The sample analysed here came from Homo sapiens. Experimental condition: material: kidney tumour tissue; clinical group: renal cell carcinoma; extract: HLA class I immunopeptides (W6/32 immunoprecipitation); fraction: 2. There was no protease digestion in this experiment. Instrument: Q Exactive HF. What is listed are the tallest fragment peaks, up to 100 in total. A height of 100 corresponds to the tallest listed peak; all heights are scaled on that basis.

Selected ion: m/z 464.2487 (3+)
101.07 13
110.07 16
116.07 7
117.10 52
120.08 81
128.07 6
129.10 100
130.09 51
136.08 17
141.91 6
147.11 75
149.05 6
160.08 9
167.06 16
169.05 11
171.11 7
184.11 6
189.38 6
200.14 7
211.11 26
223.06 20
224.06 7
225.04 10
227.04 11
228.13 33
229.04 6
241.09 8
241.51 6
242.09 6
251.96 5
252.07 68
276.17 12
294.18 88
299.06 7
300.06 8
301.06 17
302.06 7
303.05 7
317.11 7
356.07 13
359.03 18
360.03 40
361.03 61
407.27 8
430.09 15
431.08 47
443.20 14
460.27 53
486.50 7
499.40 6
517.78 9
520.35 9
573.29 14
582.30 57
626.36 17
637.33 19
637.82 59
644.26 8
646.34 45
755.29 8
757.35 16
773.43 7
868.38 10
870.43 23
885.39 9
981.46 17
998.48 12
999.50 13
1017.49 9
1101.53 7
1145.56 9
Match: VQEDQRDLIFK (prob. 99%)
Formula: C61H99N17O20
Mass error: -0.7 ppm
Intensity explained: 49%
Bonds covered: 8 of 10
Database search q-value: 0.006
Precursor neutral mass: 1389.724 Da
Residues whose order the peaks leave open: Q5-D7
Assignments:
129.10  y1-H2O
294.18  y2
120.08  Imm-F
147.11  y1
637.82  y10-NH3 2+
582.30  y9 2+
460.27  y7 2+
130.09  y1-NH3
646.34  y10 2+
228.13  b2
211.11  b2-NH3
637.33  y10-H2O 2+
101.07  Imm-Q
276.17  y2-H2O
520.35  y4
517.78  y8 2+
407.27  y3
200.14  a2